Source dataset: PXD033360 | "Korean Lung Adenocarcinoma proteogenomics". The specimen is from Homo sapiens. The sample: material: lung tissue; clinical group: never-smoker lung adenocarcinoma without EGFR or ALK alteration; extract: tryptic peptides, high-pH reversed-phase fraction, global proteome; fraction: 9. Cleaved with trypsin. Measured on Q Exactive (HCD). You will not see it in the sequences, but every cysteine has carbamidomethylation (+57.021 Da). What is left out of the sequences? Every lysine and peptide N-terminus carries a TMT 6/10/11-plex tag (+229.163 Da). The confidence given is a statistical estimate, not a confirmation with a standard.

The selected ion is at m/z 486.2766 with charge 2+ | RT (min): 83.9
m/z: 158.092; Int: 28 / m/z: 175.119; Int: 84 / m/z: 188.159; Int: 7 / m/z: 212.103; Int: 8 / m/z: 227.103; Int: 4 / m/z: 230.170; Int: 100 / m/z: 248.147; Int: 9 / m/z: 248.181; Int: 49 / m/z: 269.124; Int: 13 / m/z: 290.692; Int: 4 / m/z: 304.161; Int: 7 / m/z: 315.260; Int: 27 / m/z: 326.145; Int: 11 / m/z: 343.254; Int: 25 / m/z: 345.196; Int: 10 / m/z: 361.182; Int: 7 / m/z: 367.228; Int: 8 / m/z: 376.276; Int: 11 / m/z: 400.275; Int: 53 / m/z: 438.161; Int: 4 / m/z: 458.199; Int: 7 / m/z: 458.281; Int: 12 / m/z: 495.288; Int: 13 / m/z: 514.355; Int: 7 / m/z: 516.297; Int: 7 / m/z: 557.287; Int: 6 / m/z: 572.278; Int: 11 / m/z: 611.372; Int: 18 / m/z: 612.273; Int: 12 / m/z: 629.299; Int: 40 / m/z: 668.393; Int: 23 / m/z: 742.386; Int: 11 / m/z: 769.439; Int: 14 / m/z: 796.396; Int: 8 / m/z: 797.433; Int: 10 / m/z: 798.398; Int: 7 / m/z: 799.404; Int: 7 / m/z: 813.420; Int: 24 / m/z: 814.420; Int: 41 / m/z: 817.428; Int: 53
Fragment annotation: 158.092 y1-NH3 | 175.119 y1 | 212.103 PN internal | 230.170 intact tag | 269.124 GPN internal | 304.161 y2 | 315.260 a1 | 326.145 GPNG internal | 343.254 b1 | 361.182 y3 | 400.275 b2 | 458.199 y4-NH3 | 572.278 y5 | 611.372 b4 | 612.273 y6-NH3 | 629.299 y6 | 668.393 b5 | 769.439 a6 | 797.433 b6
Call: LGPNGER (high)
Mods: only the fixed ones
Calculated monoisotopic mass: 970.5399 Da
Explained intensity: 62%
Bond coverage: 5 of 6
Protein: Lysine-specific demethylase 3B (KDM3B, Q7LBC6)
Position in protein: 845-851
Neutral mass: 970.539 Da
Residues the ladder does not order: P3-N4